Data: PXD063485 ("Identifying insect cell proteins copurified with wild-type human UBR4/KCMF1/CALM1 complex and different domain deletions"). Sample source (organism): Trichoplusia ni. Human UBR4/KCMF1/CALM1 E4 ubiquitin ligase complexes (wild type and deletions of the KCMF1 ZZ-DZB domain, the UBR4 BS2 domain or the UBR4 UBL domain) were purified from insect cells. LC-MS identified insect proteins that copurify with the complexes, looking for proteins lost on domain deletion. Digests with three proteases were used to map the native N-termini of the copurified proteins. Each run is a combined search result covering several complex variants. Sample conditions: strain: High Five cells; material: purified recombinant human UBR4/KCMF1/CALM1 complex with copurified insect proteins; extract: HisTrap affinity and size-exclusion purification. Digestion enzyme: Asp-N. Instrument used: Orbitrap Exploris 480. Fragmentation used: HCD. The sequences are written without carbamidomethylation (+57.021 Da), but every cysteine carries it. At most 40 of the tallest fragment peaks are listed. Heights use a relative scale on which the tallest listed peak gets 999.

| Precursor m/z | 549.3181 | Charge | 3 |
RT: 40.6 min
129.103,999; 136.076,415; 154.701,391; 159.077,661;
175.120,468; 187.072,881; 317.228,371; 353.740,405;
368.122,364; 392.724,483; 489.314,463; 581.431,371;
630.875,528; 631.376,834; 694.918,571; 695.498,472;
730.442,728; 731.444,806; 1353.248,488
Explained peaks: {"imm(Y)": 136.076, "a2": 159.077, "y1": 175.120, "b2": 187.072, "b7++": 392.724, "y4": 489.314, "y10++": 630.875, "y11++": 694.918, "y12++": 730.442}
Proposed sequence: DAAKIREPLYVSKR
Estimated probability: 90%
PTMs: none; Monoisotopic mass: 1644.9311 Da; Precursor mass error: +0.8 ppm; Cleavages seen: 6 of 13; Protein match: Tight junction protein ZO-1-like isoform X1 (LOC113499368, A0A7E5W4N3); Species: Trichoplusia ni; Order not fixed by the main ion series: D1-A2, I5-E7, P8-Y10, V11-K13